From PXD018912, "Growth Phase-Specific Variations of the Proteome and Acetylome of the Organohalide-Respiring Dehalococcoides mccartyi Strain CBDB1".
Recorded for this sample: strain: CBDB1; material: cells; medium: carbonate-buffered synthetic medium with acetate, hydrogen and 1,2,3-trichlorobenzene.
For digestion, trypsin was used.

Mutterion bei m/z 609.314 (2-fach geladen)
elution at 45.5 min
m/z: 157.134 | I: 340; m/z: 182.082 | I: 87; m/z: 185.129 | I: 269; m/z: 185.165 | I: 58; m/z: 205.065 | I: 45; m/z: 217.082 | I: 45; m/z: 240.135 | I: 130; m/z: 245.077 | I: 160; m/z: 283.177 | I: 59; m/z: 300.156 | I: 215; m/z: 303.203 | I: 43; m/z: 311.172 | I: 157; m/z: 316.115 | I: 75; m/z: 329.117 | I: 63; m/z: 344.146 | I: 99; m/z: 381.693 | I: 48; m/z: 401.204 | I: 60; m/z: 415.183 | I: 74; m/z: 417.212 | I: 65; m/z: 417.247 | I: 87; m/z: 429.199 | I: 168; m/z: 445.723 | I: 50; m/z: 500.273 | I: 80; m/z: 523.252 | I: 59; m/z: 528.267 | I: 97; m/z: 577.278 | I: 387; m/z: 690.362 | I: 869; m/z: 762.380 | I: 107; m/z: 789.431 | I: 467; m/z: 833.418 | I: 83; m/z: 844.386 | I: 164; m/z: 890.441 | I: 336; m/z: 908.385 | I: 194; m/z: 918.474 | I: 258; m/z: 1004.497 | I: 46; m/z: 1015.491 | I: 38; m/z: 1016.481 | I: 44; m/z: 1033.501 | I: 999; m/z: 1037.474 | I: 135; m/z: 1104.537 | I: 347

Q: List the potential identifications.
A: LADEVLC[+57.0215]NGVK (almost certain, 99%)

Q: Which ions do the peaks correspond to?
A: 157.134 = a2 | 185.129 = b2 | 217.082 = int. DE-CO | 245.077 = int. DE | 300.156 = b3 | 303.203 = y3 | 316.115 = int. ADE | 344.146 = int. DEV | 401.204 = a4 | 415.183 = int. ADEV | 417.247 = y4 | 429.199 = b4 | 500.273 = a5 | 528.267 = b5 | 577.278 = y5 | 690.362 = y6 | 789.431 = y7 | 918.474 = y8 | 1015.491 = y9-H2O | 1016.481 = y9-NH3 | 1033.501 = y9 | 1104.537 = y10
Probable co-eluting peptide: APAAPGPEAAGM[+15.9949]Y (2+), giving 182.082 = y1 | 240.135 = b3 | 311.172 = b4 | 329.117 = y2 | 762.380 = b9 | 833.418 = b10 | 890.441 = b11 | 908.385 = y9 | 1037.474 = b12